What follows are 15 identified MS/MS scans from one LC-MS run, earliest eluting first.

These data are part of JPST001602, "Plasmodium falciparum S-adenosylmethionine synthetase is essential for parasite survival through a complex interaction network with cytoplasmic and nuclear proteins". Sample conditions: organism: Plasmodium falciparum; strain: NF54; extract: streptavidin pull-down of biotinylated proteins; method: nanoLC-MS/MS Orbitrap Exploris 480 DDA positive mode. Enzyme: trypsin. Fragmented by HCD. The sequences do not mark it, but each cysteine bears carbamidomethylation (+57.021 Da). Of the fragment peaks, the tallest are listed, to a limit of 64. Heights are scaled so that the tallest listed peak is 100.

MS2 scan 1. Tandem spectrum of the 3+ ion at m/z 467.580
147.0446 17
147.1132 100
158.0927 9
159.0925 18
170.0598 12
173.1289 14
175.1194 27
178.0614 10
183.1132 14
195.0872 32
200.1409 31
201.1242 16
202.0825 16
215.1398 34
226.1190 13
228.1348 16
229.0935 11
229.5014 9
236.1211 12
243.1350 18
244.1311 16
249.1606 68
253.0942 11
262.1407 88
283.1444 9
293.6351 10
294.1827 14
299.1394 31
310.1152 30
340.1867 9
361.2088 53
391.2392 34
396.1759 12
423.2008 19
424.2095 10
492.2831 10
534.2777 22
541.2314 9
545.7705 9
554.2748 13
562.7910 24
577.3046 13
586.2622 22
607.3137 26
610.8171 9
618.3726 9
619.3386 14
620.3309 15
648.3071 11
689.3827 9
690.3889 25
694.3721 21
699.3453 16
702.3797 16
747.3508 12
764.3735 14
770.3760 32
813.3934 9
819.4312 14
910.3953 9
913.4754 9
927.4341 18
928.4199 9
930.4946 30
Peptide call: YLGHDINNIVDK
Certainty: 99%
Share of listed intensity explained: 55%
Order not shown by the fragments: none
Ions assigned:
- 147.1132: y1
- 262.1407: y2
- 361.2088: y3
- 702.3797: y6
- 930.4946: y8
- 534.2777: y9++
- 562.7910: y10++
- 619.3386: y11++
- 236.1211: b4++
- 586.2622: b5
- 293.6351: b5++
- 699.3453: b6
- 813.3934: b7
- 927.4341: b8
- 244.1311: y2-H2O
- 913.4754: y8-NH3
- 554.2748: y10-NH3++
- 610.8171: y11-NH3++
- 910.3953: b8-NH3
- 249.1606: a2
- 195.0872: internal GH
- 200.1409: internal IN-CO
- 228.1348: internal IN
- 229.0935: internal NN
- 253.0942: internal HD
- 310.1152: internal GHD
- 423.2008: internal LGHD

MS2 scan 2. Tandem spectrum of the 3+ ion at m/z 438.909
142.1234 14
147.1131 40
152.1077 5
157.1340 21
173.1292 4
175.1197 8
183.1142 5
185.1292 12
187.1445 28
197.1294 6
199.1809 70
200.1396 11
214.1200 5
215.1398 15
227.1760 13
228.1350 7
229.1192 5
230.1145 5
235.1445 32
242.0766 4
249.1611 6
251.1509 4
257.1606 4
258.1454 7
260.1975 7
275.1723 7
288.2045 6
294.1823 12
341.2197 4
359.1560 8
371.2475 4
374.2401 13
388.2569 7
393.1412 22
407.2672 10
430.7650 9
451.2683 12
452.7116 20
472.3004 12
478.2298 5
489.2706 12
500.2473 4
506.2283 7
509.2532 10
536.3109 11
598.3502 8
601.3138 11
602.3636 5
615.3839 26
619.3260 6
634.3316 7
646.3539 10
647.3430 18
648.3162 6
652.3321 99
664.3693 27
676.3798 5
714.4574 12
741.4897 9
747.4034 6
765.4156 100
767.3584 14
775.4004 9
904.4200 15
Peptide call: IAIIHNEFTEK
Certainty: 99%
Share of listed intensity explained: 17%
Order not shown by the fragments: N6-E10
Ions assigned:
- 147.1131: y1
- 767.3584: y6
- 904.4200: y7
- 452.7116: y7++
- 509.2532: y8++
- 601.3138: y10++
- 185.1292: b2
- 258.1454: y2-H2O
- 500.2473: y8-H2O++
- 157.1340: a2

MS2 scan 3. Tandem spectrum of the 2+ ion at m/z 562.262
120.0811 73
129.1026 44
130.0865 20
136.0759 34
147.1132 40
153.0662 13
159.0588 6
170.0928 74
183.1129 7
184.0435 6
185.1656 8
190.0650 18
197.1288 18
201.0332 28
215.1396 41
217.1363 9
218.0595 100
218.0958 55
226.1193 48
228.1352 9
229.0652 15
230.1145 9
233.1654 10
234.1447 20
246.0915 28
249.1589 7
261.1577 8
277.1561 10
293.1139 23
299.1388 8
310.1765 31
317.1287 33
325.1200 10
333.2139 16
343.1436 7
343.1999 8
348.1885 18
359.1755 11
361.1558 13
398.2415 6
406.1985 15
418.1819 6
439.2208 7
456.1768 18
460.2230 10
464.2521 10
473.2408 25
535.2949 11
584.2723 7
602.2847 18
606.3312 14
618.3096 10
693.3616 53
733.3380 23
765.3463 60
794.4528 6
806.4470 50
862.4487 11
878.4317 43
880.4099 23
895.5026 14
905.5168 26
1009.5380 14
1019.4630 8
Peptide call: NMIYEYYK
Certainty: 99%
Share of listed intensity explained: 33%
Order not shown by the fragments: N1-M2
Ions assigned:
- 147.1132: y1
- 310.1765: y2
- 473.2408: y3
- 602.2847: y4
- 765.3463: y5
- 878.4317: y6
- 246.0915: b2
- 359.1755: b3
- 129.1026: y1-H2O
- 130.0865: y1-NH3
- 584.2723: y4-H2O
- 229.0652: b2-NH3
- 218.0958: a2
- 406.1985: internal IYE
- 456.1768: internal YEY
- 136.0759: Y immonium
Another precursor seems to contribute: GCVLSAAMVSK/2 at m/z 561.79, with b2 218.0595, y2 234.1447, b3 317.1287, y3 333.2139, y4 464.2521, y5 535.2949, y6 606.3312, y7 693.3616, y8 806.4470, y9 905.5168

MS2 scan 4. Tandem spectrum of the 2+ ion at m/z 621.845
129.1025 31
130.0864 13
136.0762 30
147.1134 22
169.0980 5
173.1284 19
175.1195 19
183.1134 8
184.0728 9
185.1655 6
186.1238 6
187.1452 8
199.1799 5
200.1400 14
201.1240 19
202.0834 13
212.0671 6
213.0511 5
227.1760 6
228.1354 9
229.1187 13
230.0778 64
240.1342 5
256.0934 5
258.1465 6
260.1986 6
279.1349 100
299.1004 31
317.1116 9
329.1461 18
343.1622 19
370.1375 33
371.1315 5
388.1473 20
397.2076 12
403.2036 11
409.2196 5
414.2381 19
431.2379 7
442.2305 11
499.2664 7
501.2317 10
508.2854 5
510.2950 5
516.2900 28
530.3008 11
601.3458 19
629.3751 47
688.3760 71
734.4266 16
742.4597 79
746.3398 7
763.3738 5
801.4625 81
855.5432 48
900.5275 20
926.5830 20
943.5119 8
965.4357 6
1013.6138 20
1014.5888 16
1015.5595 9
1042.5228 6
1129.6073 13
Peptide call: NDSAIIILNNR
Certainty: 99%
Share of listed intensity explained: 39%
Order not shown by the fragments: N1-D2
Ions assigned:
- 175.1195: y1
- 403.2036: y3
- 516.2900: y4
- 629.3751: y5
- 742.4597: y6
- 855.5432: y7
- 926.5830: y8
- 1013.6138: y9
- 230.0778: b2
- 317.1116: b3
- 388.1473: b4
- 501.2317: b5
- 499.2664: y4-NH3
- 212.0671: b2-H2O
- 213.0511: b2-NH3
- 299.1004: b3-H2O
- 370.1375: b4-H2O
- 202.0834: a2

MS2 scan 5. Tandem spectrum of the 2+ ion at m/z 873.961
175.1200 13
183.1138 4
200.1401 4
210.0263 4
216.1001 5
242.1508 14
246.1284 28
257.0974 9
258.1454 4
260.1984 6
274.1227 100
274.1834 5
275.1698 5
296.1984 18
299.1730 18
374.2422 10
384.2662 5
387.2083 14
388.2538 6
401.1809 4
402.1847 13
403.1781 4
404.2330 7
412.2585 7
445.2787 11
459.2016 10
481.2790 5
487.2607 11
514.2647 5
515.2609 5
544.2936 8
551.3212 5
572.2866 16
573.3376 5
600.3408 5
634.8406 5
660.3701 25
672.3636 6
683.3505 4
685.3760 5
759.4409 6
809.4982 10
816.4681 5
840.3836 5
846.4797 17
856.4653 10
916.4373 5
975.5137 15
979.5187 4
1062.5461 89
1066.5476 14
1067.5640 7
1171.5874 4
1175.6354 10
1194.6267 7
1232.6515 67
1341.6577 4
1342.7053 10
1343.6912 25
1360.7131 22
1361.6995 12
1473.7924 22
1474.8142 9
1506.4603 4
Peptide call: ICIQGISESVSQANIK
Certainty: 99%
Share of listed intensity explained: 72%
Order not shown by the fragments: I1-C2, I15-K16
Ions assigned:
- 260.1984: y2
- 374.2422: y3
- 445.2787: y4
- 573.3376: y5
- 660.3701: y6
- 759.4409: y7
- 846.4797: y8
- 975.5137: y9
- 1062.5461: y10
- 1175.6354: y11
- 1232.6515: y12
- 1360.7131: y13
- 1473.7924: y14
- 274.1227: b2
- 387.2083: b3
- 515.2609: b4
- 572.2866: b5
- 685.3760: b6
- 1342.7053: y13-H2O
- 1343.6912: y13-NH3
- 246.1284: a2
- 544.2936: a5
- 216.1001: internal SQ
- 242.1508: internal IQ
- 258.1454: internal GIS
- 299.1730: internal IQG
- 401.1809: internal SQAN
- 402.1847: internal CIQ
- 412.2585: internal IQGI
- 459.2016: internal CIQG

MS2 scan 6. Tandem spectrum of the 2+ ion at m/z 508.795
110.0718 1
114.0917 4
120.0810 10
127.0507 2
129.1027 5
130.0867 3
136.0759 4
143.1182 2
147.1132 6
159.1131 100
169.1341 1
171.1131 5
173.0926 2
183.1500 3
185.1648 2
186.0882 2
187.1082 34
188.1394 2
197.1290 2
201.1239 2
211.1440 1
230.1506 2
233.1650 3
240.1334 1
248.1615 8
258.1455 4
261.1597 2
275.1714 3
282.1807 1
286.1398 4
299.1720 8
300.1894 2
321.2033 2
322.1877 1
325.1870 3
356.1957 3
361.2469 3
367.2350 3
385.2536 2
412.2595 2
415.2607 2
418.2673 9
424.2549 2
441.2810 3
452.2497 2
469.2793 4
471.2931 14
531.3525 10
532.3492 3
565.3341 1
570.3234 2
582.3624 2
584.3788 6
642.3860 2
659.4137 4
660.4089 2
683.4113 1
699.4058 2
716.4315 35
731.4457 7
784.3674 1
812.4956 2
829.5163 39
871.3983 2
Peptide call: GDIFLPVQK
Certainty: 90%
Share of listed intensity explained: 15%
Order not shown by the fragments: G1-I3, P6-V7
Ions assigned:
- 147.1132: y1
- 275.1714: y2
- 471.2931: y4
- 584.3788: y5
- 731.4457: y6
- 286.1398: b3
- 129.1027: y1-H2O
- 130.0867: y1-NH3
- 258.1455: a3
- 120.0810: F immonium
Another precursor seems to contribute: SVLGQLGITK/2 at m/z 508.31, with b2 187.1082, y2 248.1615, b3 300.1894, y3 361.2469, y4 418.2673, y5 531.3525, y6 659.4137, y7 716.4315, y8 829.5163

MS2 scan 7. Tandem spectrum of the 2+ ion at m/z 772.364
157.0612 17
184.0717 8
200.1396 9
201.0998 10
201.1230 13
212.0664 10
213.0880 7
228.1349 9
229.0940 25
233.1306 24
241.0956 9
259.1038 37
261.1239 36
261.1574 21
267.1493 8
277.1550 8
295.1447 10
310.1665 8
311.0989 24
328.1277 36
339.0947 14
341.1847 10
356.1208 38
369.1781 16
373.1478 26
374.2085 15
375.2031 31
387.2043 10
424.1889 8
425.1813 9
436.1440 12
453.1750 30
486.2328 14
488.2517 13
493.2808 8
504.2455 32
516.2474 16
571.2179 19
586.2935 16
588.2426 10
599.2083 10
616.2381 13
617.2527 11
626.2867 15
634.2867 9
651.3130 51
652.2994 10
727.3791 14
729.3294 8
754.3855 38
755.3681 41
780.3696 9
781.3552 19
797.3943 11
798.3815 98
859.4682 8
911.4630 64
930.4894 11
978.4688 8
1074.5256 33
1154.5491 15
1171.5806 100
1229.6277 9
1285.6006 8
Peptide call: SGNNPYIFFENNK
Certainty: 99%
Share of listed intensity explained: 65%
Order not shown by the fragments: S1-N3, N12-K13
Ions assigned:
- 261.1574: y2
- 375.2031: y3
- 504.2455: y4
- 651.3130: y5
- 798.3815: y6
- 911.4630: y7
- 1074.5256: y8
- 1171.5806: y9
- 586.2935: y9++
- 259.1038: b3
- 373.1478: b4
- 486.2328: y4-H2O
- 634.2867: y5-NH3
- 780.3696: y6-H2O
- 781.3552: y6-NH3
- 1154.5491: y9-NH3
- 241.0956: b3-H2O
- 356.1208: b4-NH3
- 453.1750: b5-NH3
- 616.2381: b6-NH3
- 729.3294: b7-NH3
- 201.0998: internal NN-CO
- 229.0940: internal NN
- 233.1306: internal PY-CO
- 261.1239: internal PY
- 267.1493: internal FF-CO
- 277.1550: internal YI
- 295.1447: internal FF
- 374.2085: internal PYI
- 424.1889: internal FFE
- 488.2517: internal NPYI
- 797.3943: internal PYIFFE

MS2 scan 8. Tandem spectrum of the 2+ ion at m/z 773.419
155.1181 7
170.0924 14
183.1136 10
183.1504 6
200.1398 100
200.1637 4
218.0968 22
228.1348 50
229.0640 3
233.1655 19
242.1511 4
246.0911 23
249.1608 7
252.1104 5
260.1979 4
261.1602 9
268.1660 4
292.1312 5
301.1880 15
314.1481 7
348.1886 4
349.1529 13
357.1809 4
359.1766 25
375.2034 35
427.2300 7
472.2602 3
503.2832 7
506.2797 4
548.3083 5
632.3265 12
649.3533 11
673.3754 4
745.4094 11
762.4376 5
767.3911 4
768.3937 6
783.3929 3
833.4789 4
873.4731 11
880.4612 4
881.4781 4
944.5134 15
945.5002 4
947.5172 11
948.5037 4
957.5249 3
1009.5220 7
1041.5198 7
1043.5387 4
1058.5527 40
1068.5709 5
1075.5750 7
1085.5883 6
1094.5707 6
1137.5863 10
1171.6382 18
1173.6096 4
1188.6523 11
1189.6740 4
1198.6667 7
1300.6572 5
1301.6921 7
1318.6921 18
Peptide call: NIFINAQIENLEK
Certainty: 99%
Share of listed intensity explained: 54%
Order not shown by the fragments: N1-I2, N10-K13
Ions assigned:
- 503.2832: y4
- 632.3265: y5
- 745.4094: y6
- 873.4731: y7
- 944.5134: y8
- 1058.5527: y9
- 1171.6382: y10
- 1318.6921: y11
- 228.1348: b2
- 375.2034: b3
- 673.3754: b6
- 1043.5387: b9
- 1041.5198: y9-NH3
- 1301.6921: y11-NH3
- 200.1398: a2
- 233.1655: internal IF-CO
- 242.1511: internal QI
- 261.1602: internal IF
- 314.1481: internal NAQ
- 427.2300: internal INAQ

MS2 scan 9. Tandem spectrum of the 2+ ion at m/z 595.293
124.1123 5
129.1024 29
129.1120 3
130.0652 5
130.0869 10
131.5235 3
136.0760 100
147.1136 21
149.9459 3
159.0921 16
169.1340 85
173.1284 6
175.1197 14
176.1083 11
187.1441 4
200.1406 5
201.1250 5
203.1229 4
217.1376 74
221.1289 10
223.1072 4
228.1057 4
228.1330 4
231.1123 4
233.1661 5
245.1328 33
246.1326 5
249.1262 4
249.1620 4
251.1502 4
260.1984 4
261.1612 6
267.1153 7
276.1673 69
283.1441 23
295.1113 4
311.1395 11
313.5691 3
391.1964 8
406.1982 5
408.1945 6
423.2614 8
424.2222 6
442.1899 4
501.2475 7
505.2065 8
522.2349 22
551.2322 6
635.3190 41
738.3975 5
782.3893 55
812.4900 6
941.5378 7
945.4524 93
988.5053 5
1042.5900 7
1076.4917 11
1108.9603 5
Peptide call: LMYFLMDTR
Certainty: 99%
Share of listed intensity explained: 64%
Order not shown by the fragments: none
Ions assigned:
- 175.1197: y1
- 276.1673: y2
- 391.1964: y3
- 522.2349: y4
- 635.3190: y5
- 782.3893: y6
- 945.4524: y7
- 1076.4917: y8
- 245.1328: b2
- 408.1945: b3
- 505.2065: y4-NH3
- 217.1376: a2
- 233.1661: internal FL-CO
- 261.1612: internal FL
- 267.1153: internal MY-CO
- 283.1441: internal YF-CO
- 295.1113: internal MY
- 311.1395: internal YF
- 424.2222: internal YFL
- 136.0760: Y immonium

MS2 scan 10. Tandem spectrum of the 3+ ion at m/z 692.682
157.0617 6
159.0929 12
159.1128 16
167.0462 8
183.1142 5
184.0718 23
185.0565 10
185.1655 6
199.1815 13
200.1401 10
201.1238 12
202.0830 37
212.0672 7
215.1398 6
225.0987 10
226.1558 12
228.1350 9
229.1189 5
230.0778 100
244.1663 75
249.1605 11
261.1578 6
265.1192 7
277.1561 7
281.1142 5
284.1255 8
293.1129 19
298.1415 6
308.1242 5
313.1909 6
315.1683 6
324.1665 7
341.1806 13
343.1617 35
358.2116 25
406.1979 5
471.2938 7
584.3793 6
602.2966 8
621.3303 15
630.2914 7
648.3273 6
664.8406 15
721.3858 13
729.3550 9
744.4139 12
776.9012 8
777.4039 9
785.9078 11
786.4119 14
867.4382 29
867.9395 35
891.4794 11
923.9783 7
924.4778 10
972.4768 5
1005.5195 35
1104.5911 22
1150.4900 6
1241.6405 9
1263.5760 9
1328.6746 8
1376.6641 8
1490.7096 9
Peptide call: NDIYELSHVNFCLLNPK
Certainty: 99%
Share of listed intensity explained: 77%
Order not shown by the fragments: N1-D2, P16-K17
Ions assigned:
- 244.1663: y2
- 358.2116: y3
- 471.2938: y4
- 584.3793: y5
- 744.4139: y6
- 891.4794: y7
- 1005.5195: y8
- 1104.5911: y9
- 1241.6405: y10
- 621.3303: y10++
- 1328.6746: y11
- 664.8406: y11++
- 721.3858: y12++
- 785.9078: y13++
- 867.4382: y14++
- 923.9783: y15++
- 230.0778: b2
- 343.1617: b3
- 226.1558: y2-H2O
- 341.1806: y3-NH3
- 776.9012: y13-H2O++
- 777.4039: y13-NH3++
- 212.0672: b2-H2O
- 202.0830: a2
- 315.1683: a3
- 183.1142: internal LS-H2O
- 200.1401: internal LN-CO
- 201.1238: internal LS
- 225.0987: internal SH
- 228.1350: internal LN
- 229.1189: internal DI
- 249.1605: internal IY-CO
- 265.1192: internal YE-CO
- 277.1561: internal IY
- 293.1129: internal YE
- 324.1665: internal SHV
- 406.1979: internal IYE
- 786.4119: y13++ M+1
- 867.9395: y14++ M+1
- 924.4778: y15++ M+1

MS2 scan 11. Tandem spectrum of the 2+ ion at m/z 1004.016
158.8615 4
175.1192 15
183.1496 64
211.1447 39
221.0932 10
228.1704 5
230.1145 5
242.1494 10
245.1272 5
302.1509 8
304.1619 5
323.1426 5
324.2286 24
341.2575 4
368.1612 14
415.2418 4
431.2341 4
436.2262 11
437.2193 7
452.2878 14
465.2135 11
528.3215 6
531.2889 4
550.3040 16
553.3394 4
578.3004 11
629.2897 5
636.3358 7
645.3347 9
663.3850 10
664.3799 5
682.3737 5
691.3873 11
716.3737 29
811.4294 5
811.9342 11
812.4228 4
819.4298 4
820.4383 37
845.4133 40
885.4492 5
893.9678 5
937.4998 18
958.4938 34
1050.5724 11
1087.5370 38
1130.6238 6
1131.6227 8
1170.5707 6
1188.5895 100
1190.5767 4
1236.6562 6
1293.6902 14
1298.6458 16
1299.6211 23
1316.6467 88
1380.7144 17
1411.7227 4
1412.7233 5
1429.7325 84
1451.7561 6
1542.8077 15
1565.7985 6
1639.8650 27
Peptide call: YGFPILQTEIEANNIER
Certainty: 99%
Share of listed intensity explained: 84%
Order not shown by the fragments: Y1-G2, N14-I15
Ions assigned:
- 175.1192: y1
- 304.1619: y2
- 531.2889: y4
- 645.3347: y5
- 716.3737: y6
- 845.4133: y7
- 958.4938: y8
- 1087.5370: y9
- 1188.5895: y10
- 1316.6467: y11
- 1429.7325: y12
- 1542.8077: y13
- 1639.8650: y14
- 820.4383: y14++
- 893.9678: y15++
- 221.0932: b2
- 368.1612: b3
- 465.2135: b4
- 578.3004: b5
- 691.3873: b6
- 1170.5707: y10-H2O
- 1298.6458: y11-H2O
- 1299.6211: y11-NH3
- 1411.7227: y12-H2O
- 811.4294: y14-H2O++
- 811.9342: y14-NH3++
- 885.4492: y15-NH3++
- 437.2193: a4
- 550.3040: a5
- 663.3850: a6
- 183.1496: internal PI-CO
- 211.1447: internal PI
- 230.1145: internal QT
- 242.1494: internal LQ
- 245.1272: internal FP
- 302.1509: internal GFP
- 324.2286: internal PIL
- 452.2878: internal PILQ
- 553.3394: internal PILQT
- 682.3737: internal PILQTE
- 1412.7233: y12-H2O M+1
Another precursor seems to contribute: DVTQNASGWISTISSTVSR/2 at m/z 1005.00, with b6 629.2897, y6 636.3358, y9 937.4998, y11 1236.6562, y12 1293.6902, y13 1380.7144, y14 1451.7561, y15 1565.7985

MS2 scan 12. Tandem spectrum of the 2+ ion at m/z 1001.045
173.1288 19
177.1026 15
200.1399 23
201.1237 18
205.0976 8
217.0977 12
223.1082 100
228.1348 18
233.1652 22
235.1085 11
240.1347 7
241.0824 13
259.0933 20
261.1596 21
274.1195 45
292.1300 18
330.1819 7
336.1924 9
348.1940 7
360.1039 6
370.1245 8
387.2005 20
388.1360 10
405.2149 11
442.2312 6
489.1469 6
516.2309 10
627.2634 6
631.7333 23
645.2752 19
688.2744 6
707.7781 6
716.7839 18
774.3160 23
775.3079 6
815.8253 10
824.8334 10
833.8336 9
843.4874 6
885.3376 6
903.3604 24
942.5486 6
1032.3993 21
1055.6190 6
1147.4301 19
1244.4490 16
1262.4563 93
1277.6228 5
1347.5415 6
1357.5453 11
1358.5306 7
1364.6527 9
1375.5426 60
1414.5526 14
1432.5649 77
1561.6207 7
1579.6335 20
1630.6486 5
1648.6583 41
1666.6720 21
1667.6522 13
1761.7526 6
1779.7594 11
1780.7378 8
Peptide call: NIVDINNYLVNNLQLNK
Certainty: 90%
Share of listed intensity explained: 7%
Order not shown by the fragments: N1-I2, V3-D4, I5-Y8, V10-L15, N16-K17
Ions assigned:
- 261.1596: y2
- 942.5486: y8
- 1055.6190: y9
- 228.1348: b2
- 442.2312: b4
- 200.1399: a2
Another precursor seems to contribute: KEEEEEEEDDLGFSLFG/2 at m/z 1001.43, with y2 223.1082, y3 336.1924, b4 516.2309, b5 645.2752, b6 774.3160, b7 903.3604, b8 1032.3993, b9 1147.4301, b10 1262.4563, b11 1375.5426, b12 1432.5649, b13 1579.6335, b14 1666.6720, b15 1779.7594

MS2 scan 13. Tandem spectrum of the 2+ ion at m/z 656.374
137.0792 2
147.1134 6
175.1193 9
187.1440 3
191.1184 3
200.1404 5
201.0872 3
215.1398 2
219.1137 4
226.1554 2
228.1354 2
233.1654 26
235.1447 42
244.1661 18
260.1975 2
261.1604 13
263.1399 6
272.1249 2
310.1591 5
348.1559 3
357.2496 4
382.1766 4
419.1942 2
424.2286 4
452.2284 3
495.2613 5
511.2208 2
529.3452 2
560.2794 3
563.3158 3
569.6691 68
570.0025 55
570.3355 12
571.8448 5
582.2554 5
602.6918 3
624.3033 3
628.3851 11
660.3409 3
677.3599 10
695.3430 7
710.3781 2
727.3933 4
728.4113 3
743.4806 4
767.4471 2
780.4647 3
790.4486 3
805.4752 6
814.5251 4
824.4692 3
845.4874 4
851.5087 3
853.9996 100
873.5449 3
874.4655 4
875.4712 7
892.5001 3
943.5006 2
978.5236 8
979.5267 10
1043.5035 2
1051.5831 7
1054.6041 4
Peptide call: IFAEAFYIIPK
Certainty: 90%
Share of listed intensity explained: 15%
Order not shown by the fragments: I1-F2, A3-E4, F6-I8
Ions assigned:
- 147.1134: y1
- 244.1661: y2
- 357.2496: y3
- 780.4647: y6
- 851.5087: y7
- 1051.5831: y9
- 261.1604: b2
- 226.1554: y2-H2O
- 233.1654: a2
Another precursor seems to contribute: KIEIENFISTINSTISR/3 at m/z 655.70, with y1 175.1193, y5 563.3158, y6 677.3599, y7 790.4486, b7 874.4655, y9 978.5236

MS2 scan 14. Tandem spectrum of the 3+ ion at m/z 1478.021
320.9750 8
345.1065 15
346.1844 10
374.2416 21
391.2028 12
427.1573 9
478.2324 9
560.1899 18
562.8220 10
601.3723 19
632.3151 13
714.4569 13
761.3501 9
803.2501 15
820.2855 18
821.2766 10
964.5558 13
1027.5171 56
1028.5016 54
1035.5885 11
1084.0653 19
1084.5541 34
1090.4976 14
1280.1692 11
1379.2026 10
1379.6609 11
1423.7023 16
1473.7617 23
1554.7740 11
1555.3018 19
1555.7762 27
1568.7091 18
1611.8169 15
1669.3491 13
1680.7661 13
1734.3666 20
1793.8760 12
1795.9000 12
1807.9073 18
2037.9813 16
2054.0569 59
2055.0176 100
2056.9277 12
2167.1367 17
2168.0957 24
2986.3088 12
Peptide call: NTNDDMEFEDIYTSSINYLLPEYNKEEEASYLNLINK
Certainty: 90%
Share of listed intensity explained: 39%
Order not shown by the fragments: N1-D5, M6-E7, F8-I11, Y12-S14, S15-L19, P21-E28, S30-Y31, N33-L34, I35-K37
Ions assigned:
- 374.2416: y3
- 601.3723: y5
- 714.4569: y6
- 964.5558: y8
- 1035.5885: y9
- 2054.0569: y17
- 1027.5171: y17++
- 2167.1367: y18
- 1084.0653: y18++
- 1379.2026: y23++
- 1554.7740: y26++
- 560.1899: b5
- 820.2855: b7
- 427.1573: b4-H2O
- 803.2501: b7-NH3
- 345.1065: internal NDD
- 391.2028: internal INY
- 478.2324: internal SINY
- 761.3501: internal PEYNKE

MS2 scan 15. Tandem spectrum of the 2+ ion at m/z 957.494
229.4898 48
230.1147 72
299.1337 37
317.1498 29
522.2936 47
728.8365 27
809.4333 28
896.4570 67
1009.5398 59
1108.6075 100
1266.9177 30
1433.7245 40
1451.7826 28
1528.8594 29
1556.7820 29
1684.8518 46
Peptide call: TQSFQDVVLSGMVDFLK
Certainty: 90%
Share of listed intensity explained: 73%
Order not shown by the fragments: T1-Q2, F4-V7, G11-V13, D14-K17
Ions assigned:
- 522.2936: y4
- 809.4333: y7
- 896.4570: y8
- 1009.5398: y9
- 1108.6075: y10
- 1684.8518: y15
- 230.1147: b2
- 317.1498: b3
- 1433.7245: y13-NH3
- 299.1337: b3-H2O